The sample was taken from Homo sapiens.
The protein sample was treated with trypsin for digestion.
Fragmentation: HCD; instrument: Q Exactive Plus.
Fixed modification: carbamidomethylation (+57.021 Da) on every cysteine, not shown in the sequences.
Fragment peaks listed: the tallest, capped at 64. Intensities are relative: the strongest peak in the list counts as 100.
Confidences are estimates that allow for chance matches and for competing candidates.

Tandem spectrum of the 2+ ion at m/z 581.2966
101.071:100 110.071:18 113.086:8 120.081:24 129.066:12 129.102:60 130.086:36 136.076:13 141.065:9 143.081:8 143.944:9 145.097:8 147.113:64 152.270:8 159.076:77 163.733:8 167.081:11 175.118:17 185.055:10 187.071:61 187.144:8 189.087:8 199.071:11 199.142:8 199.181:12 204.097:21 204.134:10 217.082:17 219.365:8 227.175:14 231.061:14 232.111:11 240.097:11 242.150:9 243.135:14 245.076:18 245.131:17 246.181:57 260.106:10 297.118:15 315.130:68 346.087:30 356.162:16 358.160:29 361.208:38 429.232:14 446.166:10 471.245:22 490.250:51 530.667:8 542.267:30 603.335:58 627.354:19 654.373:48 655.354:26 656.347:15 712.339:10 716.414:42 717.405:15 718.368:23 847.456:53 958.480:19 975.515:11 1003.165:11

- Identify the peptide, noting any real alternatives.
  DAQMLIEDVK
Assignment confidence: near certain

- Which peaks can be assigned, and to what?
  101.071 (immonium Q), 129.102 (y1-H2O), 130.086 (y1-NH3), 147.113 (y1), 159.076 (a2), 187.071 (b2), 199.181 (internal LI-CO), 217.082 (internal ED-CO), 227.175 (internal LI), 232.111 (internal QM-CO), 243.135 (internal IE), 245.076 (internal ED), 245.131 (internal ML), 246.181 (y2), 260.106 (internal QM), 297.118 (b3-H2O), 315.130 (b3), 358.160 (internal IED), 361.208 (y3), 446.166 (b4), 471.245 (internal LIED), 490.250 (y4), 603.335 (y5), 716.414 (y6), 847.456 (y7), 958.480 (y8-NH3), 975.515 (y8)

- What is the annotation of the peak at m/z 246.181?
  The ion y2 accounts for m/z 246.181: the last 2 residues (VK), charge 1+.